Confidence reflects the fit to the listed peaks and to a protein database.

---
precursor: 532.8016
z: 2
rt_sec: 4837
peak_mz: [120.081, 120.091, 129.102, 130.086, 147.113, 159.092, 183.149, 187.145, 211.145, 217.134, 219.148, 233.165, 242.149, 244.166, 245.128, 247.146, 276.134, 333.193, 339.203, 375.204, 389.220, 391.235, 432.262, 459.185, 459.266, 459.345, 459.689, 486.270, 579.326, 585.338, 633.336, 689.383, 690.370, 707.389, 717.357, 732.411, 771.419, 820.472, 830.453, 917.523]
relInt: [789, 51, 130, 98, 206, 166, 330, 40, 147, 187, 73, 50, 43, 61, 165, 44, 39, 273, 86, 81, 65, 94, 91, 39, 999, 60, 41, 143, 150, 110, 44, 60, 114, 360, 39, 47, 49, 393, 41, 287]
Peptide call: FPIQFVWK, probability 0.99
Formula: C56H77N11O10 | Calculated monoisotopic mass: 1063.5855 Da | Intensity explained: 89% | Cleavages seen: 7 of 7 | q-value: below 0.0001 | Residues the ladder does not order: none
Peak assignments: 147.113 y1 +K | 333.193 y2 +W | 432.262 y3 +V | 579.326 y4 +F | 707.389 y5 +Q | 820.472 y6 +I | 917.523 y7 +P | 459.266 y7++ | 245.128 b2 +FP | 486.270 b4 +IQ | 633.336 b5 +F | 732.411 b6 +V | 129.102 y1-H2O | 130.086 y1-NH3 | 217.134 a2 | 183.149 int. PI-CO | 211.145 int. PI | 219.148 int. FV-CO | 242.149 int. IQ | 247.146 int. FV | 276.134 int. QF | 339.203 int. PIQ | 375.204 int. QFV | 389.220 int. IQF | 585.338 int. PIQFV | 771.419 int. PIQFVW | 120.081 imm F | 159.092 imm W

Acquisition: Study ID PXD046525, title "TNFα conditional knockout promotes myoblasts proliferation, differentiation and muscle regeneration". Source organism: Mus musculus. The sample: material: primary myoblasts; genotype: floxed control (Tnf flox); time: 2 days differentiation; extract: cytoplasmic protein fraction. For digestion, trypsin was used. Instrument = Orbitrap Exploris 480; fragmentation = HCD.